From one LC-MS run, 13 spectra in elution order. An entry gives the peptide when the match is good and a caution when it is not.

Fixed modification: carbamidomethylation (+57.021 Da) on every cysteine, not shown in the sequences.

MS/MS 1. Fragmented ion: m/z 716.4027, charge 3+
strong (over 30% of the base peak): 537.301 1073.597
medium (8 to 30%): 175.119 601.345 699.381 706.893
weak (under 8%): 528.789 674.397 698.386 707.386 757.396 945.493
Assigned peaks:
ion	m/z
y1	175.119
parent(2+)	1073.597
Best hit: AIEVDFADVLAKKNATVSVR as its M+1 isotope
Confidence: 45%
Also possible: none

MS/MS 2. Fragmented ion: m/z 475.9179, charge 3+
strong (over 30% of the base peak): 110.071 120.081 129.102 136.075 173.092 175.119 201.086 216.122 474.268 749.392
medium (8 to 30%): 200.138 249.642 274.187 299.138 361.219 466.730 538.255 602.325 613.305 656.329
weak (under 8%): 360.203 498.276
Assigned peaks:
ion	m/z
y1	175.119
y3	361.219
y4	498.276
y4(2+)	249.642
y5	613.305
y11(2+)	656.329
Imm-H	110.071
Best hit: LADRAWVDHVSR as its M+1 isotope
Confidence: 90%
Also possible: none
Modifications: none; Formula: C62H97N21O18; Share of listed intensity explained: 27%; Taxon: Pseudomonas putida

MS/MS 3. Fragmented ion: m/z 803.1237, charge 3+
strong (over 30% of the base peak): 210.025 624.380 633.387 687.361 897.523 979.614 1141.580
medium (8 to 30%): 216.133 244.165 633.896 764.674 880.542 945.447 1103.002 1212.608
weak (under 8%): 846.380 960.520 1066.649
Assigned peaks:
ion	m/z
y6	687.361
y11	1141.580
y12	1212.608
b8	880.542
b9	979.614
b10	1066.649
b12(2+)	633.387
b12-H2O(2+)	624.380
internal SK	216.133
Best hit: LLRPAMVVVSKAPSAAQPSINEK as its M+1 isotope
Confidence: 90%
Also possible: none
Modifications: none; Formula: C106H184N30O31S; Share of listed intensity explained: 56%; Taxon: Pseudomonas putida

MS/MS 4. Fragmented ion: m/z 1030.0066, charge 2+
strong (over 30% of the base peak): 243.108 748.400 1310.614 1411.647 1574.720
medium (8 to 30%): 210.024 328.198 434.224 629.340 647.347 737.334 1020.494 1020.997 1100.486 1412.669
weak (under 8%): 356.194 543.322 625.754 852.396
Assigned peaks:
ion	m/z
y4	434.224
y7	737.334
y10	1100.486
y12	1310.614
y13	1411.647
y14	1574.720
b3	243.108
b4	356.194
b6	647.347
b7	748.400
b6-H2O	629.340
a4	328.198
parent-H2O(2+)	1020.494
parent-NH3(2+)	1020.997
Best hit: ANGLKYTPITFDTSDESAK as its M+1 isotope
Confidence: 90%
Also possible: none
Modifications: none; Formula: C90H140N22O33; Share of listed intensity explained: 90%; Taxon: Pseudomonas putida

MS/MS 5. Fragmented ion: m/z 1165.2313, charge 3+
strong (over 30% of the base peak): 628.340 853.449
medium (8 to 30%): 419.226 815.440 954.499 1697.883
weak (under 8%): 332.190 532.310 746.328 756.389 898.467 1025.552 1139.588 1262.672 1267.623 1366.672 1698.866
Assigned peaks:
ion	m/z
y3	332.190
y6	628.340
y8	756.389
y9	853.449
y10	954.499
y11	1025.552
y12	1139.588
y13	1267.623
Best hit: LVMSSSTTGEGSDITLSGDSSLVQNATPGAPAQNAK as its M+2 isotope
Confidence: 60%
Also possible: none

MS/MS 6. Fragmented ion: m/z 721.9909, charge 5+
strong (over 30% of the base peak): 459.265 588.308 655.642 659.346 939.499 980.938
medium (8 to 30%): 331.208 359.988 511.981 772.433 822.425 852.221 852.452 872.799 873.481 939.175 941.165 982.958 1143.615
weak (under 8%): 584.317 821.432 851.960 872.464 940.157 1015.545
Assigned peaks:
ion	m/z
y3	331.208
y4	459.265
y5	588.308
y6	659.346
y7	772.433
y8	873.481
y10	1015.545
y27(3+)	941.165
Best hit: SILSVFHPASPALPNKVLTHHDDIAATLAEQGVR as its M+1 isotope
Confidence: 60%
Also possible: none

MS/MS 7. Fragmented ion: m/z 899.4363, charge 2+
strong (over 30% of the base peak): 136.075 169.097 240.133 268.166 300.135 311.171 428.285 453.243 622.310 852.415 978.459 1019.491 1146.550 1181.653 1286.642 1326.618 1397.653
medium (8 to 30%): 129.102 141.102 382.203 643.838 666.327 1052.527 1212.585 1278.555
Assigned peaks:
ion	m/z
y5	666.327
y7	852.415
y9	1052.527
y10	1212.585
y11	1326.618
y12	1397.653
y1-H2O	129.102
b4-H2O	311.171
b5-H2O	382.203
b6-H2O	453.243
Best hit: GGLTAANCTVSVWEGFK as its M+1 isotope
Confidence: 90%
Also possible: none
Modifications: only the fixed ones; Formula: C79H121N21O25S; Share of listed intensity explained: 28%; Taxon: Pseudomonas putida

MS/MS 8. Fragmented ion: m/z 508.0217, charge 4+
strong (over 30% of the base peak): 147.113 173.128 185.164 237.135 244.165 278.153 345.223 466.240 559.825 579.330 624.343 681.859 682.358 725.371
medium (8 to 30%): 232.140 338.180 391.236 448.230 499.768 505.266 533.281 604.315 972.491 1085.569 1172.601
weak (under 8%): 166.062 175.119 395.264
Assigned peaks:
ion	m/z
y1	147.113
y2	278.153
y3	391.236
y9(2+)	559.825
y10(2+)	624.343
y11(2+)	681.859
y12(2+)	725.371
b2	237.135
b3	338.180
b4	466.240
b5	579.330
b4-H2O	448.230
y11(2+) iso1	682.358
Best hit: VHTQLSDEMIRDIVLMK as its M+1 isotope
Confidence: 99%
Also possible: none
Modifications: none; Formula: C87H150N24O27S2; Share of listed intensity explained: 67%; Taxon: Pseudomonas putida

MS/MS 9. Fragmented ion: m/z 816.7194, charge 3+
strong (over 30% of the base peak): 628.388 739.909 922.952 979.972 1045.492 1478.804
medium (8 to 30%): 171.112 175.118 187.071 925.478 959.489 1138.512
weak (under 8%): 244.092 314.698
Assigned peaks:
ion	m/z
y1	175.118
y5	628.388
y5(2+)	314.698
y15(2+)	922.952
y16(2+)	979.972
y17(2+)	1045.492
b2	171.112
internal GE	187.071
internal DQ	244.092
Best hit: GLGEMNPDQLWETTMDPTVRR as its M+2 isotope
Confidence: 90%
Also possible: none
Modifications: none; Formula: C103H164N30O35S2; Share of listed intensity explained: 63%; Taxon: Pseudomonas putida

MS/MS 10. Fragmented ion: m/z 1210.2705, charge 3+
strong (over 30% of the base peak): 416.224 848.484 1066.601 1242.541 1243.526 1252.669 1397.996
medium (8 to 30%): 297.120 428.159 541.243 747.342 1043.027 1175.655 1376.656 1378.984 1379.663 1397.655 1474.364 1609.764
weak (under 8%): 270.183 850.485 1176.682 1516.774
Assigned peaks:
ion	m/z
y4	416.224
y10	1066.601
y11	1252.669
y13	1516.774
b14	1609.764
Best hit: WADNQIGFHQAQVNPYLQTYWPQLQLAPGSR as its M+2 isotope
Confidence: 55%
Also possible: none

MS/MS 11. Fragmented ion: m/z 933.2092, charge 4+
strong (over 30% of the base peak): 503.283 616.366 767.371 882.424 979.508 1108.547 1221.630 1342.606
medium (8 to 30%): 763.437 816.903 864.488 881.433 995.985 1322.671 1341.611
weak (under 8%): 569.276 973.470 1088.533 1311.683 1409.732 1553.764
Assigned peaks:
ion	m/z
y4	503.283
y5	616.366
y6	763.437
y7	864.488
y8	979.508
y9	1108.547
y10	1221.630
y11	1322.671
y12	1409.732
y14	1553.764
b16(2+)	882.424
b18(2+)	995.985
b20(2+)	1088.533
b8-H2O	881.433
Best hit: VMPSISHFHLGADIEEVQGQGSSTLEDTFIDQLK as its M+1 isotope
Confidence: 90%
Also possible: none
Modifications: none; Formula: C163H254N42O56S; Share of listed intensity explained: 78%; Taxon: Pseudomonas putida

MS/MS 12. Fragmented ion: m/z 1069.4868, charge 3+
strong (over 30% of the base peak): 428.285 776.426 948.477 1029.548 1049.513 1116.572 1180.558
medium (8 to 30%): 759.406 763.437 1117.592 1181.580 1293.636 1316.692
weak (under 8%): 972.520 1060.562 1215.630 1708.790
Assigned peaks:
ion	m/z
y6	776.426
y8	948.477
y9	1049.513
y10	1180.558
y11	1293.636
y6-NH3	759.406
Best hit: FEEEIAERPEVMECYLMTGDPDYLLR as its M+1 isotope
Confidence: 60%
Also possible: none

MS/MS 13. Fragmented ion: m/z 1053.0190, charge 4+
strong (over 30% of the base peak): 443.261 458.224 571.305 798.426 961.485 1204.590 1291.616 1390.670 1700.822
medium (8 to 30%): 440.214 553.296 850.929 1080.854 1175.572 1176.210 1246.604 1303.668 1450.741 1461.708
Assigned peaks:
ion	m/z
y4	443.261
y7	798.426
y8	961.485
y10	1204.590
y11	1291.616
y12	1390.670
y13	1461.708
y16	1700.822
y16(2+)	850.929
y33(3+)	1175.572
b6	571.305
b6-H2O	553.296
Best hit: LLDGTAIGETGPSGVYLTEHFAMFPAAAVSGWYFAHPQAK as its M+1 isotope
Confidence: 90%
Also possible: none
Modifications: none; Formula: C196H283N47O55S; Share of listed intensity explained: 78%; Taxon: Pseudomonas putida

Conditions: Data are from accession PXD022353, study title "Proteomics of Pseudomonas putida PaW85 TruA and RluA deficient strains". Source species: Pseudomonas putida KT2440. Experimental condition: strain: PaW85 (KT2440 isogenic); material: whole cells; genotype: truA deletion; medium: M9 glucose + casamino acids; time: mid-log phase. Proteolytic enzyme: trypsin. Measurements were performed with LTQ Orbitrap XL as the instrument.